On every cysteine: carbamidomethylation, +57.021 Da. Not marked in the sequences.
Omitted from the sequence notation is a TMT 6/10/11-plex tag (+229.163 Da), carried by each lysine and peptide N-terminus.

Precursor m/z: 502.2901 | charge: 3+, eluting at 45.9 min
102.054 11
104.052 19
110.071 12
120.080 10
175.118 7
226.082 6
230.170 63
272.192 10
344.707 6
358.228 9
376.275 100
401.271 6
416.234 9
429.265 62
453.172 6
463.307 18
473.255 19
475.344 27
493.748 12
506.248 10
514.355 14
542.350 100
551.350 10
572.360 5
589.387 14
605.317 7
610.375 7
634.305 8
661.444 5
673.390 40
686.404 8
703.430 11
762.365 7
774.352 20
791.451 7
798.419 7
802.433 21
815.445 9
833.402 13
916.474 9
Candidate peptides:
1) GAAIMENNVK, probability 99%
Elemental formula: C59[13C]8H115N15[15N]2O19S
Theoretical neutral mass: 1503.8485 Da
Cleavages seen: 8 of 9
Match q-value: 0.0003
Protein match: FAD-dependent oxidoreductase domain-containing protein 1 (FOXRED1, A0ABI7YWZ9)
Species: Felis catus
Neutral mass: 1503.848 Da
Order not fixed by the main ion series: G1-A2
What each peak is:
m/z 376.275: y1+
m/z 542.350: b4+
m/z 230.170: cleaved tag
m/z 429.265: b3+
m/z 673.390: b5+
m/z 475.344: y2+
m/z 802.433: b6+
m/z 104.052: Imm-M
m/z 473.255: y6-H2O++
m/z 514.355: a4+
m/z 589.387: y3+
m/z 102.054: Imm-E
m/z 703.430: y4+
m/z 815.445: y5-NH3+
m/z 358.228: b2+
m/z 916.474: b7+
m/z 686.404: y4-NH3+
m/z 401.271: a3+
m/z 572.360: y3-NH3+

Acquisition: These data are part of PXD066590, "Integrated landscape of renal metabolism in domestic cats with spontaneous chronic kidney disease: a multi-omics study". The sample was prepared from Felis catus. Conditions of this sample: material: kidney cortex. Digestion protease: trypsin. The data come from Orbitrap Fusion Lumos.